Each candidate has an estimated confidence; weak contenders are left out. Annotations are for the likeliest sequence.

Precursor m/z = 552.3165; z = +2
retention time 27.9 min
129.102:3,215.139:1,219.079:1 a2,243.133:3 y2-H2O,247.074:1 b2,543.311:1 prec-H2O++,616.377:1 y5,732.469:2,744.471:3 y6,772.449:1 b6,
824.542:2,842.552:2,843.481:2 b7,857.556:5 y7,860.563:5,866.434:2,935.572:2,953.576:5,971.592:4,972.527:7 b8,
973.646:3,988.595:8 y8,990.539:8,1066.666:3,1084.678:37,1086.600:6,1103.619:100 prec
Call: DMLKRKAEL
Certainty: 0.99
Elemental formula: C47H86N14O14S; Calculated monoisotopic mass: 1102.6169 Da; Share of listed intensity explained: 62%; Backbone bonds with an ion: 7 of 8; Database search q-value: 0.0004; Organism: Homo sapiens; Precursor neutral mass: 1102.618 Da

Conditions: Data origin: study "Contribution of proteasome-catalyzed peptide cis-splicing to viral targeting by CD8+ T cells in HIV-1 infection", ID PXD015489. Biological source: Homo sapiens. The analysis was done without digesting the sample with a protease. These spectra were measured on Orbitrap Fusion Lumos.